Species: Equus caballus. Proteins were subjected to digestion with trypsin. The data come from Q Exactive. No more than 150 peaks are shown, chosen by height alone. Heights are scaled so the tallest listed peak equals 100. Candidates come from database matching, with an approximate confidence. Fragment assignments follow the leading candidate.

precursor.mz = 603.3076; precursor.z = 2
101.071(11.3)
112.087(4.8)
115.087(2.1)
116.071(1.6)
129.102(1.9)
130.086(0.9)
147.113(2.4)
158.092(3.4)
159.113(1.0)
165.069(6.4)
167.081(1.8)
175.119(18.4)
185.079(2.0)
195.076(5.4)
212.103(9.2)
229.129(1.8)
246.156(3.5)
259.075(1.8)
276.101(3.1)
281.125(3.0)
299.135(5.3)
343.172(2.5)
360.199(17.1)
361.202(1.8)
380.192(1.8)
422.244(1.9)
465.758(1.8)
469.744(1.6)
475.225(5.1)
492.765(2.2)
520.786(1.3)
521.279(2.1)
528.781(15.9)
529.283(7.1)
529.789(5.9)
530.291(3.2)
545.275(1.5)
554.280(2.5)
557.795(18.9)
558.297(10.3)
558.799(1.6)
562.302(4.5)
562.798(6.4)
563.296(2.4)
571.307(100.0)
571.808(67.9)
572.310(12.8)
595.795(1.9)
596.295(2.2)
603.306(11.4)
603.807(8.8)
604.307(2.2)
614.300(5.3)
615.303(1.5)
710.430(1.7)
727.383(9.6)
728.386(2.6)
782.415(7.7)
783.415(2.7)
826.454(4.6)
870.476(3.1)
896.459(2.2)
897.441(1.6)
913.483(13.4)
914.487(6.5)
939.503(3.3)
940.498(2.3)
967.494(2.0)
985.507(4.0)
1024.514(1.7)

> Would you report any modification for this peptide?
Yes. To be listed: oxidation on M1.

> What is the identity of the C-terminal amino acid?
R, that is, arginine.

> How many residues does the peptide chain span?
10 amino acid residues.

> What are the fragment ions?
* 175.119 = y1 +R
* 246.156 = y2 +A
* 360.199 = y3 +N
* 475.225 = y4 +D
* 422.244 = y7 2+ +VLR
* 465.758 = y8 2+ +S
* 276.101 = b2 +M[Oxidation]Q
* 158.092 = y1-NH3
* 229.129 = y2-NH3
* 343.172 = y3-NH3
* 614.300 = y5-NH3
* 727.383 = y6-NH3
* 826.454 = y7-NH3
* 913.483 = y8-NH3
* 520.786 = y9-H2O 2+
* 521.279 = y9-NH3 2+
* 212.103 = b2-CH4SO
* 259.075 = b2-NH3
* 299.135 = b3-CH4SO
* 782.415 = b7-CH4SO
* 896.459 = b8-CH4SO
* 967.494 = b9-CH4SO
* 571.307 = p-CH4SO 2+
* 603.306 = p 2+
* 101.071 = Q immonium
* 112.087 = R-NH3 immonium
* 361.202 = y3 M+1
* 571.808 = p-CH4SO 2+ M+1
* 572.310 = p-CH4SO 2+ M+2
* 603.807 = p 2+ M+1
* 604.307 = p 2+ M+2
* 615.303 = y5-NH3 M+1
* 728.386 = y6-NH3 M+1
* 783.415 = b7-CH4SO M+1
* 914.487 = y8-NH3 M+1

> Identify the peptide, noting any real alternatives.
M[Oxidation]QSVLRDNAR - 0.99